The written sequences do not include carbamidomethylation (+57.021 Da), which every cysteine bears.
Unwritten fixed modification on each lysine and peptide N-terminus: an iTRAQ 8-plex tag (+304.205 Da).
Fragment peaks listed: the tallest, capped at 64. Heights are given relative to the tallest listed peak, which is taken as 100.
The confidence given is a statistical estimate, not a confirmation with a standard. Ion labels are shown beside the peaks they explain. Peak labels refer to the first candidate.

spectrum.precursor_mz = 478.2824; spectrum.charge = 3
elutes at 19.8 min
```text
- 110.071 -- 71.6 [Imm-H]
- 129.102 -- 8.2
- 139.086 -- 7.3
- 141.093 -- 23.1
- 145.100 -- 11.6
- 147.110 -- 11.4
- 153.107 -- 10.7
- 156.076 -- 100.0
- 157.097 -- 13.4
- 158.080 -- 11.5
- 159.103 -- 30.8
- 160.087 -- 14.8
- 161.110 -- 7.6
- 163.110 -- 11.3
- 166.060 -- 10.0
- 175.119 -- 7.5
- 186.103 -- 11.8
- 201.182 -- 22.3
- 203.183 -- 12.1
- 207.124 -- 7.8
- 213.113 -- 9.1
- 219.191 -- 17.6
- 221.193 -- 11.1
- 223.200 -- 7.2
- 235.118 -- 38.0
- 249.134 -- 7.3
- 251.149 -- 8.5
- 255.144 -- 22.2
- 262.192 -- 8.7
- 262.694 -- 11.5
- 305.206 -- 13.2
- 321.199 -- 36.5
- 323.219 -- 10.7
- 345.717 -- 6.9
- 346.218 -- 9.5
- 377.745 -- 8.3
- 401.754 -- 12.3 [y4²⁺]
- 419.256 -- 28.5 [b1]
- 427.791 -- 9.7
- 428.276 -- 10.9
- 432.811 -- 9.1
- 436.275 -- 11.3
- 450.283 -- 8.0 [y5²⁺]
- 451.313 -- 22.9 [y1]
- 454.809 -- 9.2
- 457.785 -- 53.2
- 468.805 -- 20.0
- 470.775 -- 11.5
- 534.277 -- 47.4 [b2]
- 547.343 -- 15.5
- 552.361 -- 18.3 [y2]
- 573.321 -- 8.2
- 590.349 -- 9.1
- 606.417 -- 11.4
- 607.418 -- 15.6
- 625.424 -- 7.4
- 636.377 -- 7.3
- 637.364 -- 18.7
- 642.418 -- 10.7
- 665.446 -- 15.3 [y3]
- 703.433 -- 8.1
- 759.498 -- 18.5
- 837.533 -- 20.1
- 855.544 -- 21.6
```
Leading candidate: NDPHLTK
Confidence in the match: 0.99
PTMs: only the fixed ones; Chemical formula: C49[13C]14H105N17[15N]2O18; Precursor error: -2.9 ppm; Intensity explained: 21%; Cleavages seen: 6 of 6; Observed mass: 1431.825 Da; Termini: one end was not made by the enzyme; Residues whose order the peaks leave open: none

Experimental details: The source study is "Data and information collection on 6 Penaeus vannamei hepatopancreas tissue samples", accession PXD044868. The sample analysed here came from Penaeus vannamei. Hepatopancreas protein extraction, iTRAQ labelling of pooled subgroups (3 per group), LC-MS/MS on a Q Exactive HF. Conditions of this sample: material: hepatopancreas; treatment: white spot syndrome virus infection; time: 12 h post infection. Cleaved with trypsin. Instrument of acquisition: Q Exactive HF.